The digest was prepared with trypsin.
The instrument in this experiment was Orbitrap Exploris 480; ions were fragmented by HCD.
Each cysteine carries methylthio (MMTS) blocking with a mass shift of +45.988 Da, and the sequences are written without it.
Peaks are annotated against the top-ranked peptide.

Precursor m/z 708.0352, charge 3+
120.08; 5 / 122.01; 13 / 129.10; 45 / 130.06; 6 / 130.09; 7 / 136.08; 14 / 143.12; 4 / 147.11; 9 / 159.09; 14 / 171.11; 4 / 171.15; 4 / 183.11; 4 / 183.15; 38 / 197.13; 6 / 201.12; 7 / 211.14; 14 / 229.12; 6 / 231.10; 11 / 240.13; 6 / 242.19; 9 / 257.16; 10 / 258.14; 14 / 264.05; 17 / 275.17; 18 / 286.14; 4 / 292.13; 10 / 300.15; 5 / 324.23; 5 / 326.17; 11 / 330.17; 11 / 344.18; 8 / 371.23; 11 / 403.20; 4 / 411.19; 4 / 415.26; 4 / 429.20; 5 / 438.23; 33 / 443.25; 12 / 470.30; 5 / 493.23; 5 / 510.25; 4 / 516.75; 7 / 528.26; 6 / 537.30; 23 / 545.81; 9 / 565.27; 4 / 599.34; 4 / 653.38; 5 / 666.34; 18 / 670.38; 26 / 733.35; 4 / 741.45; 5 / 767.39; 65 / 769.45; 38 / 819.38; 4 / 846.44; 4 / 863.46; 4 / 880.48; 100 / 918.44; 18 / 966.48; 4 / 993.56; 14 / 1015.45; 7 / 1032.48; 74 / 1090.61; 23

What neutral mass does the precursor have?
2121.084 Da, found by subtracting 1.00728 from the m/z and multiplying the difference by 3.

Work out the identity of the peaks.
mz,ion
147.11,y1
275.17,y2
438.23,y3
537.30,y4
666.34,y5
767.39,y6
880.48,y7
993.56,y8
1090.61,y9
545.81,y9^2
242.19,b2
371.23,b3
470.30,b4
599.34,b5
670.38,b6
769.45,b7
918.44,b8
1032.48,b9
516.75,b9^2
565.27,b10^2
129.10,y1-H2O
130.09,y1-NH3
257.16,y2-H2O
258.14,y2-NH3
863.46,y7-NH3
1015.45,b9-NH3
741.45,a7
143.12,int(AV-CO)
171.11,int(AV)
183.15,int(PI-CO)
201.12,int(EV-CO)
211.14,int(PI)
229.12,int(EV)
231.10,int(TE)
264.05,int(CN)
292.13,int(YQ)
300.15,int(VEA)
324.23,int(PII)
326.17,int(ITE-H2O)
330.17,int(TEV)
344.18,int(ITE)
429.20,int(EVEA)
443.25,int(ITEV)
493.23,int(TEVY)
653.38,int(PIITEV)
136.08,immonium Y

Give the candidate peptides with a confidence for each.
LKEVEAVCNPIITEVYQK
Estimated confidence: 99%
Also possible: none close

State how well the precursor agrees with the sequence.
The calculated m/z is 708.0356, so the error is -0.6 ppm.

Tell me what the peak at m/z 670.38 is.
m/z 670.38 is assigned as b6, that is, the first 6 residues (LKEVEA), charge 1+.

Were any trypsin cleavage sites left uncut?
Total missed: 1 (after K2).

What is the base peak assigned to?
The peak at m/z 880.48 comes from y7, that is, the last 7 residues (ITEVYQK), charge 1+.